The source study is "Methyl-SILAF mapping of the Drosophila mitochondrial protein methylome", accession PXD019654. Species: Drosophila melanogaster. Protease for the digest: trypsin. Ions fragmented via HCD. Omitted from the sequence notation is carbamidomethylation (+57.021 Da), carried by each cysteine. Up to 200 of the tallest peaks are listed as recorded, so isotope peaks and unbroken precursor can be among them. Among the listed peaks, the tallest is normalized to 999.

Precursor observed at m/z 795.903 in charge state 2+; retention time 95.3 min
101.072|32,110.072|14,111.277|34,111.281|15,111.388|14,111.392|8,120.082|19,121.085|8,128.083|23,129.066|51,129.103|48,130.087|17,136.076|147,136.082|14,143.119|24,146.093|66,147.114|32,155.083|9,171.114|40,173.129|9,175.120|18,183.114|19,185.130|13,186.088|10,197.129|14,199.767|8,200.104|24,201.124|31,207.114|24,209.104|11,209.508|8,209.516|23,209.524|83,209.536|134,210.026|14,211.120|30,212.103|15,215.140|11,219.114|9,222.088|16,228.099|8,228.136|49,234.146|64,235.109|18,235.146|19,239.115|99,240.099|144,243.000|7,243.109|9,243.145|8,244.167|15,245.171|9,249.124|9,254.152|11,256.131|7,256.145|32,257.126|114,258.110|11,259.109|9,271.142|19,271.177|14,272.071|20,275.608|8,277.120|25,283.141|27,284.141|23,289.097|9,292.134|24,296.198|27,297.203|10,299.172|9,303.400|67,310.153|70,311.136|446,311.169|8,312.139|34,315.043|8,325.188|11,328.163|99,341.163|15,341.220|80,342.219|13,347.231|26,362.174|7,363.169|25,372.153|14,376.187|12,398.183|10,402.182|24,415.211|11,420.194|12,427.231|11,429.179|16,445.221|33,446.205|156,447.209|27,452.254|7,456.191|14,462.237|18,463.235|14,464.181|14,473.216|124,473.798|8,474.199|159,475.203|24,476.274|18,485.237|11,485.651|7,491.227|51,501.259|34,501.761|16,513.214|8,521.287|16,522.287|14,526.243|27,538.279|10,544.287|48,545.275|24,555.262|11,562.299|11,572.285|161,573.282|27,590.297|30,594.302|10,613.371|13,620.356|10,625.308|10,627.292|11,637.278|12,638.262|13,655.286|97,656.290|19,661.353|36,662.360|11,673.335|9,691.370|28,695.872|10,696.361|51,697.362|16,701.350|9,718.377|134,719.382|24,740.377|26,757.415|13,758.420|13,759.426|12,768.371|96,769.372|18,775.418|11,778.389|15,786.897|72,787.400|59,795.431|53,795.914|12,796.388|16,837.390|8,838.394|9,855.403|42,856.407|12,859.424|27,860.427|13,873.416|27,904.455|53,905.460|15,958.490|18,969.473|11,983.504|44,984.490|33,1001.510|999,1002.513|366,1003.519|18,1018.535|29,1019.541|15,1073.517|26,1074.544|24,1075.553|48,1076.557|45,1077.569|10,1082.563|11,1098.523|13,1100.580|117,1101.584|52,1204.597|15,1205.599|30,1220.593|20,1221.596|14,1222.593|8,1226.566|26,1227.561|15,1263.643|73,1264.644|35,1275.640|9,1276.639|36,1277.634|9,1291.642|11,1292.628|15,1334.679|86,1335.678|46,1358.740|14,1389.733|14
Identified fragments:
  147.114 y1 +K
  234.146 y2 +S
  347.231 y3 +I
  476.274 y4 +E
  661.353 y6 +GQ
  718.377 y7 +G
  904.455 y8 +W
  1001.510 y9 +P
  501.259 y9²⁺
  1100.580 y10 +V
  1263.643 y11 +Y
  1334.679 y12 +A
  257.126 b2 +QQ
  328.163 b3 +A
  491.227 b4 +Y
  590.297 b5 +V
  129.103 y1-H2O
  130.087 y1-NH3
  701.350 y7-NH3
  983.504 y9-H2O
  984.490 y9-NH3
  1082.563 y10-H2O
  239.115 b2-H2O
  240.099 b2-NH3
  310.153 b3-H2O
  311.136 b3-NH3
  473.216 b4-H2O
  474.199 b4-NH3
  572.285 b5-H2O
  1226.566 b11-H2O
  101.072 a1
  463.235 a4
  562.299 a5
  786.897 precursor-H2O²⁺
  173.129 int IS-CO
  183.114 int IS-H2O
  186.088 int GQ
  197.129 int VP
  200.104 int QA
  201.124 int IS
  207.114 int AY-CO
  235.109 int AY
  243.109 int GGQ
  256.145 int PW-CO
  258.110 int QE
  284.141 int PW
  341.163 int PWG
  363.169 int QAY
  372.153 int GGQE
  398.183 int PWGG
  462.237 int QAYV
  526.243 int PWGGQ
  655.286 int PWGGQE
  136.076 imm Y
  312.139 b3-NH3 isotope
  475.203 b4-NH3 isotope
  501.761 y9²⁺ isotope
  656.290 int PWGGQE isotope
  662.360 y6 isotope
  719.382 y7 isotope
  787.400 precursor-H2O²⁺ isotope
  905.460 y8 isotope
  1002.513 y9 isotope
  1003.519 y9 2nd isotope
  1101.584 y10 isotope
  1227.561 b11-H2O isotope
  1264.644 y11 isotope
  1335.678 y12 isotope
Peptide call: QQAYVPWGGQEISK, 0.99
PTMs: none; Chemical formula: C72H107N19O22; Calculated monoisotopic mass: 1589.7838 Da; Cleavages seen: 11 of 13; Protein: RE03883p (Dmel\CG13321, Q7JZZ3); Location: 52-65; Species: Drosophila melanogaster; Observed mass: 1589.791 Da; Order taken from the database: G9-Q10